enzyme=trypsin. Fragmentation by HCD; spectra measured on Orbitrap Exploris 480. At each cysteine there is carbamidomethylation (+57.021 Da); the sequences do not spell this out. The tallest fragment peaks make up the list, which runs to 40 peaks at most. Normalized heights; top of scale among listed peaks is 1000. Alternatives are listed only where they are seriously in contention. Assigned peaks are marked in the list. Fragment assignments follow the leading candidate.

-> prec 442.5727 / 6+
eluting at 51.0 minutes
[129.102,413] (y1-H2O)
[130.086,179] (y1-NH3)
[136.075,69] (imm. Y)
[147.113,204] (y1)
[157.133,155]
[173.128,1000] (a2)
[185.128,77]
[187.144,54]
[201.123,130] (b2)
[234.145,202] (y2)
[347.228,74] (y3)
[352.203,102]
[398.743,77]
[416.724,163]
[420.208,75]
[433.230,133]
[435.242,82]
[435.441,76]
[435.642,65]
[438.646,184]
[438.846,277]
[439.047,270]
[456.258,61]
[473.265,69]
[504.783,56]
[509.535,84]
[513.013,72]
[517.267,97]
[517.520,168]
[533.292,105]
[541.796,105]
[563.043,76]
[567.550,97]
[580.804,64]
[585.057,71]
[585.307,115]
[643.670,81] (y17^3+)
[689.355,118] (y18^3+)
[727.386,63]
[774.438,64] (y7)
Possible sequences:
- SLLASLHTSRSAYHSHKDQALLSK, probable, 90%
Molecular formula: C115H188N36O36 | Matched intensity: 45% | Observed mass: 2649.393 Da